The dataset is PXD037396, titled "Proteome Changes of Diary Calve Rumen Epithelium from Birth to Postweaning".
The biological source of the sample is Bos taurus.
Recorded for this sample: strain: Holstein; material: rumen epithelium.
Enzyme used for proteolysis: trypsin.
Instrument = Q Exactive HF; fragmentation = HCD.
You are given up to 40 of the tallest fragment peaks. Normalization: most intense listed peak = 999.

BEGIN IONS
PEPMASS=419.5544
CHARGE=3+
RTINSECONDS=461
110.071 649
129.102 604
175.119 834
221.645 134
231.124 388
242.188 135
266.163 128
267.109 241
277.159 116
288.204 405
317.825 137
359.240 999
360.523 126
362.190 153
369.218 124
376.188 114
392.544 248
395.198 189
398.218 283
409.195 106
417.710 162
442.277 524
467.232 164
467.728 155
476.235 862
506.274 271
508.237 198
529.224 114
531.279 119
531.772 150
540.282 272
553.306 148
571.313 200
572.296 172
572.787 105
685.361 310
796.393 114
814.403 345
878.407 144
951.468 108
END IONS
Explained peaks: Imm-H = 110.071; y1 = 175.119; b2 = 242.188; y2 = 288.204; y3 = 359.240; b6++ = 376.188; precursor-CH4SO+++ = 398.218; y4-CH4SO = 442.277; y8-CH4SO++ = 476.235; y4 = 506.274; y8++ = 508.237; y6-CH4SO = 685.361; y7-CH4SO = 814.403; y7 = 878.407; y8-CH4SO = 951.468
Candidate peptides: {"LKHENEM(ox)ALR": 0.98}
PTMs: oxidation on M7
Formula: C52H89N17O17S
Precursor mass error: +5.6 ppm
Explained intensity: 57%
Protein: KRT15 protein (KRT15, Q17QL7)
Residues: 191-200
Taxon: Bos taurus
Stretches of unproven order: L1-K2, E4-E6